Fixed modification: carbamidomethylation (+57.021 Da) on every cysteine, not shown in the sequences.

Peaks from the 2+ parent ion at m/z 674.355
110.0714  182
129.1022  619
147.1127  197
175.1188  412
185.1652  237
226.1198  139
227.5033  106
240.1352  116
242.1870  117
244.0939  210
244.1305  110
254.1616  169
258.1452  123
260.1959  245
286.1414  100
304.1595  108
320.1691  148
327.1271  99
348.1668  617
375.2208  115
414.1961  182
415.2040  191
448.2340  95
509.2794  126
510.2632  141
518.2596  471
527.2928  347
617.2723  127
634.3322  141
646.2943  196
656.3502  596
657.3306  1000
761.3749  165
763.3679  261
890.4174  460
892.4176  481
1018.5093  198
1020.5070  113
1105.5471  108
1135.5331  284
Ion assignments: {"y(1)": 175.12, "a(2)": 185.17, "y(6)": 634.33, "y(7)": 763.37, "y(8)": 892.42, "y(9)": 1020.51, "y(10)": 1135.53}
Candidate: LVN(+0.98)KEETGVAMR (0.70) / LVNKEETGVAMR picked at isotope +1 (0.15)
The 1 Da shift has two readings: isotope or deamidation.
Neutral mass: 1346.695 Da

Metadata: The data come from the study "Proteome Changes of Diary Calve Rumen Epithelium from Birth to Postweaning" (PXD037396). Material from Bos taurus was analysed. Recorded for this sample: strain: Holstein; material: rumen epithelium. The digest was prepared with trypsin. Fragmentation by HCD; spectra measured on Q Exactive HF.